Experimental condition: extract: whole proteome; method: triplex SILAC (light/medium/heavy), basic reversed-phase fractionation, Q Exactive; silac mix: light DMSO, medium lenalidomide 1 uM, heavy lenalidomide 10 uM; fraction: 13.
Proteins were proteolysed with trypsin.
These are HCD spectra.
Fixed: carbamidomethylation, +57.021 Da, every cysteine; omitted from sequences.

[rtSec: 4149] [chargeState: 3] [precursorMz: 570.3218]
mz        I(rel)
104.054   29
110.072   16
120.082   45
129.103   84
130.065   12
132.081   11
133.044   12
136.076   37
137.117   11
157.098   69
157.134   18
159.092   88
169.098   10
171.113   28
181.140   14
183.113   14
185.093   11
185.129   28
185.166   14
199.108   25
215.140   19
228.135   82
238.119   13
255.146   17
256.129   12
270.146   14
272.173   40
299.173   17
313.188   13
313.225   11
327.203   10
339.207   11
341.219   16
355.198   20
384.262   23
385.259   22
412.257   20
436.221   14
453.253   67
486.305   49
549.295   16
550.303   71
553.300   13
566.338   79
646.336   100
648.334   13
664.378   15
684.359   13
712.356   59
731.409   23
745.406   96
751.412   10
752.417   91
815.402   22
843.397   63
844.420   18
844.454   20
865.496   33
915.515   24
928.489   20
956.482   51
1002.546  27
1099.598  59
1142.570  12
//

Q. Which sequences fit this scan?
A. GVALAPTPSAVVCTLPR
Certainty: 0.99
Close rivals: n/a

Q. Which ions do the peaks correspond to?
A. 129.103 a2, 133.044 imm. C(cam), 157.098 b2, 228.135 b3, 238.119 int. PSA-H2O, 255.146 y2-NH3, 256.129 int. PSA, 270.146 int. APT, 272.173 y2, 313.225 a4, 341.219 b4, 355.198 int. PSAV, 384.262 a5, 385.259 y3, 412.257 b5, 486.305 y4, 550.303 y10(2+), 553.300 int. PTPSAV, 646.336 y5, 745.406 y6, 915.515 y8, 1002.546 y9, 1099.598 y10

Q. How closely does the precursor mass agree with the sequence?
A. The error is +5.5 ppm, given a calculated m/z of 570.3187.